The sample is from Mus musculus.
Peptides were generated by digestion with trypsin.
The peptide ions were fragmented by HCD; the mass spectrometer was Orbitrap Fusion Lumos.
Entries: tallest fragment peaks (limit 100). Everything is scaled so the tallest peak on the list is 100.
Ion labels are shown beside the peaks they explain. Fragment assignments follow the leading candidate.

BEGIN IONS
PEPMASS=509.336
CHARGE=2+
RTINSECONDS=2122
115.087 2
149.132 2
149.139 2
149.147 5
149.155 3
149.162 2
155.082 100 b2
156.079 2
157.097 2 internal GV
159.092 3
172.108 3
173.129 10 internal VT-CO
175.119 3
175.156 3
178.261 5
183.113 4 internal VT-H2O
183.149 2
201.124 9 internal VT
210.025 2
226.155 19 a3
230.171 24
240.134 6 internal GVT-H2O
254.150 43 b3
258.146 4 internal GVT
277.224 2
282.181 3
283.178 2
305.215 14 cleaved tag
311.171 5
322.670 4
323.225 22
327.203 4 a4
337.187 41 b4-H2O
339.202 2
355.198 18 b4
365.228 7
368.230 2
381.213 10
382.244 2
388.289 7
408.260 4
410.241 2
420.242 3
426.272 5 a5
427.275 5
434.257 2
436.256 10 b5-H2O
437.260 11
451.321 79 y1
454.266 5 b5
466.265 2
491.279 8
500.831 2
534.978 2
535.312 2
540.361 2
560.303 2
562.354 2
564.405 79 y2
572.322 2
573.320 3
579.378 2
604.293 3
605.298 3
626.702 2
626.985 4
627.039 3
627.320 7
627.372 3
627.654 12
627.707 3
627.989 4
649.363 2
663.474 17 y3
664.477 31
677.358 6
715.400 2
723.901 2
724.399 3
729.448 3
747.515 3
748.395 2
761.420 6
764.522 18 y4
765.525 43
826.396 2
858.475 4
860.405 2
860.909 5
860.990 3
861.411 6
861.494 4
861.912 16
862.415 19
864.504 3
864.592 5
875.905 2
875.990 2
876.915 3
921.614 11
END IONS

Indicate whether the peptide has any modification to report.
Yes, the peptide carries a TMTpro tag on K7.

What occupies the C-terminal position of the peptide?
Lysine (K).

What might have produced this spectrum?
PGVTVLK[TMTpro], probability 0.95